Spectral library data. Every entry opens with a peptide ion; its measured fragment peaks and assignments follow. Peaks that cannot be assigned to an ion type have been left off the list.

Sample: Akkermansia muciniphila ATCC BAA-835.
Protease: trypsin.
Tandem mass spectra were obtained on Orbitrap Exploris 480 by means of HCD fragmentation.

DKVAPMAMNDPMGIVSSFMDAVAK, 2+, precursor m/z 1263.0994
120.081(177) = F immonium, 129.102(342) = y1-H2O, 147.113(128) = y1, 200.140(114) = y2-H2O,
218.149(358) = y2, 226.119(120) = b2-H2O, 242.149(88) = internal-AVA, 244.129(158) = b2,
300.136(189) = internal-APM, 317.220(172) = y3, 325.187(222) = b3-H2O, 343.196(174) = b3,
371.178(97) = internal-APMA, 386.240(102) = a4, 388.255(328) = y4, 414.235(616) = b4,
431.176(89) = internal-PMAM, 503.284(181) = y5, 634.328(155) = y6, 642.327(141) = b6,
713.362(232) = b7, 781.386(117) = y7, 844.403(180) = b8, 868.431(166) = y8,
937.451(87) = y9-H2O, 955.454(430) = y9, 958.451(146) = b9, 1054.528(351) = y10,
1056.490(455) = y20^2, 1056.983(659) = y20^2 M+1, 1073.476(776) = b10, 1092.010(162) = y21^2,
1167.615(89) = y11, 1224.649(188) = y12, 1452.725(999) = y14, 1471.688(129) = b14,
1567.769(160) = y15, 1681.822(115) = y16, 1812.829(98) = y17, 1883.866(85) = y18,
2111.980(131) = y20
ID confidence: 0.99